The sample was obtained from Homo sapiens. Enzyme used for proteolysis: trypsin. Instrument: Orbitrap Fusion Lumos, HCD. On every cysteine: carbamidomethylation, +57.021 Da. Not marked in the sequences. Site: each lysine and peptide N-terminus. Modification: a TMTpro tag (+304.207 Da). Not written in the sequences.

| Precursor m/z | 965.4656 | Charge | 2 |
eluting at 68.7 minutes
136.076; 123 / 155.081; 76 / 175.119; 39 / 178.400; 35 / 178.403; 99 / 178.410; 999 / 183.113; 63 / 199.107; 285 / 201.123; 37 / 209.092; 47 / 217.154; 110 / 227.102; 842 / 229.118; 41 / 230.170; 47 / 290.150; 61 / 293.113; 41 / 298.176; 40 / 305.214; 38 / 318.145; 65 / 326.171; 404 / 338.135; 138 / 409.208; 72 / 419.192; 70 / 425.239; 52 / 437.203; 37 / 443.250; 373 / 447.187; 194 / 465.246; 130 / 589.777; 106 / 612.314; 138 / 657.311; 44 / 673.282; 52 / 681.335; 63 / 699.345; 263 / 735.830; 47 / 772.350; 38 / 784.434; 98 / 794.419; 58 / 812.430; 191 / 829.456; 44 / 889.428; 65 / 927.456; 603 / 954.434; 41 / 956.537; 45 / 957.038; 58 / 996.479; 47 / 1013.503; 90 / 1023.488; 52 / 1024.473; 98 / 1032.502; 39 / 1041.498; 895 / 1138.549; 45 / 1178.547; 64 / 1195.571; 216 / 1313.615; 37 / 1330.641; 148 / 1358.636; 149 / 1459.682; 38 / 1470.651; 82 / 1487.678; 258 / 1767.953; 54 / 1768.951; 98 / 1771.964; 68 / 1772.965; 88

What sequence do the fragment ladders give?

For the precursor at m/z 965.4656 in charge state 2+, the neutral mass is 1928.917 Da.

Starting from water plus a proton (19.018), the y series reads from the C-terminus:
y2 217.154: +198.136 = a gap consistent with V + V
y4 443.250: +226.096 = a mass that would fit E + P
y ion 889.428: +446.178 = residues left unassigned
Last y ion to whole peptide (MH+): 1040.50 = residues left unassigned

b series, N-terminal end first, starting from the mass of a proton (1.007):
b1 465.246: +464.239 = C(+57.02) with the terminal +304.21
b2 612.314: +147.068 = F
b3 699.345: +87.031 = S
b4 812.430: +113.085 = L/I
b5 927.456: +115.026 = D
b6 1041.498: +114.042 = N
b7 1138.549: +97.051 = P
b8 1195.571: +57.022 = G
b9 1358.636: +163.065 = Y
b10 1487.678: +129.042 = E

These singly charged ions give only part of the sequence: CFSLDNPGYE<226.096><198.136>. Any L could be I.

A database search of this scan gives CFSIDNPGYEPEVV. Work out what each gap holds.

226.096 = PE (calculated 226.095)
198.136 = VV (calculated 198.137)
Calculated mass 1928.915 Da; observed 1928.917 Da.

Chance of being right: 99%
Fragment ions:
m/z 217.15: y2
m/z 443.25: y4
m/z 889.43: y8
m/z 465.25: b1
m/z 612.31: b2
m/z 699.35: b3
m/z 812.43: b4
m/z 927.46: b5
m/z 1041.50: b6
m/z 1138.55: b7
m/z 1195.57: b8
m/z 1358.64: b9
m/z 1487.68: b10
m/z 425.24: y4-H2O
m/z 681.34: b3-H2O
m/z 794.42: b4-H2O
m/z 1023.49: b6-H2O
m/z 1024.47: b6-NH3
m/z 1178.55: b8-NH3
m/z 1470.65: b10-NH3
m/z 784.43: a4
m/z 1013.50: a6
m/z 1330.64: a9
m/z 1459.68: a10
m/z 155.08: internal PG
m/z 183.11: internal SI-H2O
m/z 199.11: internal EP-CO
m/z 201.12: internal SI
m/z 209.09: internal EP-H2O
m/z 227.10: internal EP
m/z 229.12: internal ID
m/z 293.11: internal YE
m/z 318.15: internal PGY
m/z 326.17: internal PEV
m/z 447.19: internal PGYE
m/z 673.28: internal PGYEPE
m/z 136.08: Imm-Y
m/z 305.21: tag ion